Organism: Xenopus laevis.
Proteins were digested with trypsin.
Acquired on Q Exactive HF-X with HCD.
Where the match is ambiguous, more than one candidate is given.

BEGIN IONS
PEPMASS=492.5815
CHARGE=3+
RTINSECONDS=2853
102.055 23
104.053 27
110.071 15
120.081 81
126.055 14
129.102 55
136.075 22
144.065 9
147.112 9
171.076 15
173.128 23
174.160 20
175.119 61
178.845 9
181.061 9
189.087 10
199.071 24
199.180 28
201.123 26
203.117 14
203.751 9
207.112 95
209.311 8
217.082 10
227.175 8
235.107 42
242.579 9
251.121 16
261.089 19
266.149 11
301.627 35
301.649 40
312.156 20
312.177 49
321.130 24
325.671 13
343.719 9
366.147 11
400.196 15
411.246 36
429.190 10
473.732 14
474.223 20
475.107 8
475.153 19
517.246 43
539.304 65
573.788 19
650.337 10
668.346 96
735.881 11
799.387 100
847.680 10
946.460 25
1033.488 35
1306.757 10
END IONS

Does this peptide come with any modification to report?
No modification to report.

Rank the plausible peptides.
1. ESLLSFMEQVHR: 0.99

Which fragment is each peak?
y1: 175.119
y2: 312.177
y3: 411.246
y4: 539.304
y5: 668.346
y6: 799.387
y6 2+: 400.196
y7: 946.460
y7 2+: 473.732
y8: 1033.488
y8 2+: 517.246
y9 2+: 573.788
b2: 217.082
y5-H2O: 650.337
y5-H2O 2+: 325.671
b2-H2O: 199.071
b3-H2O: 312.156
a1: 102.055
a2: 189.087
internal-SL-CO: 173.128
internal-LL-CO: 199.180
internal-SL: 201.123
internal-SF-CO: 207.112
internal-LL: 227.175
internal-SF: 235.107
internal-ME: 261.089
internal-SFM: 366.147
Imm-M: 104.053
Imm-H: 110.071
Imm-F: 120.081

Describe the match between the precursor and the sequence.
m/z (calc) = 492.5819; error = -0.8 ppm.